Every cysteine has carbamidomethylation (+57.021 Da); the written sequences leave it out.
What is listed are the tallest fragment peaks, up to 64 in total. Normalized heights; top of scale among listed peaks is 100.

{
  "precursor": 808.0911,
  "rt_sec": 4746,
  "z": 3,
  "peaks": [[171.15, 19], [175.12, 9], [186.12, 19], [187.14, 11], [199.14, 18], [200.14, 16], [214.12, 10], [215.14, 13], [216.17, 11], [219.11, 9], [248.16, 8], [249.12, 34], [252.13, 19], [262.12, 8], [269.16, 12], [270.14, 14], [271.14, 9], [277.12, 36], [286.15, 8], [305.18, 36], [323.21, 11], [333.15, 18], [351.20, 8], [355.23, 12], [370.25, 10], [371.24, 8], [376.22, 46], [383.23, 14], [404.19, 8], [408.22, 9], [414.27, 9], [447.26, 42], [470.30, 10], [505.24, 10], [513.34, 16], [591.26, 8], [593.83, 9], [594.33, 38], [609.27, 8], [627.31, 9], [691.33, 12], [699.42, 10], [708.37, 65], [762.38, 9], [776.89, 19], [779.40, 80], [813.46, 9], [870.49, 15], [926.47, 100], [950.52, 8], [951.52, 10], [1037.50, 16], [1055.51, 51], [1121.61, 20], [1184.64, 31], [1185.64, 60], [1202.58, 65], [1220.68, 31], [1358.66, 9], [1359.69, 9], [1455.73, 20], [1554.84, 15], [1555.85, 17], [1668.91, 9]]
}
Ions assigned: 248.16 (y2), 305.18 (y3), 376.22 (y4), 447.26 (y5), 594.33 (y6), 708.37 (y7), 779.40 (y8), 926.47 (y9), 1055.51 (y10), 1202.58 (y11), 1358.66 (y13), 1455.73 (y14), 776.89 (y15++), 200.14 (b2), 414.27 (b4), 513.34 (b5), 699.42 (b6), 813.46 (b7), 870.49 (b8), 1121.61 (b11), 1220.68 (b12), 762.38 (y8-NH3), 1037.50 (y10-H2O), 187.14 (internal-TI-CO), 215.14 (internal-TI), 219.11 (internal-FA), 249.12 (internal-FE-CO), 252.13 (internal-GPP), 262.12 (internal-NF), 277.12 (internal-FE), 286.15 (internal-VW), 333.15 (internal-FAN), 351.20 (internal-PPGV), 404.19 (internal-ANFA), 627.31 (internal-PPGVFE)
Candidate: AKTIVWNGPPGVFEFANFAAGTK
Probability correct: 99%
Modifications: none; Elemental formula: C115H168N28O30; Intensity explained: 69%; Cleavages seen: 19 of 22; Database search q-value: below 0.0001; Protein: Phosphoglycerate kinase (DPMN_103136, A0A9D4H9A4); Position in protein: 329-351

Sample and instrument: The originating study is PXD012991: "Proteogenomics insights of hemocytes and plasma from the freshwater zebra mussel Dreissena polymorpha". Taxonomy: Dreissena polymorpha. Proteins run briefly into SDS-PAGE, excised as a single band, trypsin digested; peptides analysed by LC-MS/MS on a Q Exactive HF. Proteins were subjected to digestion with trypsin.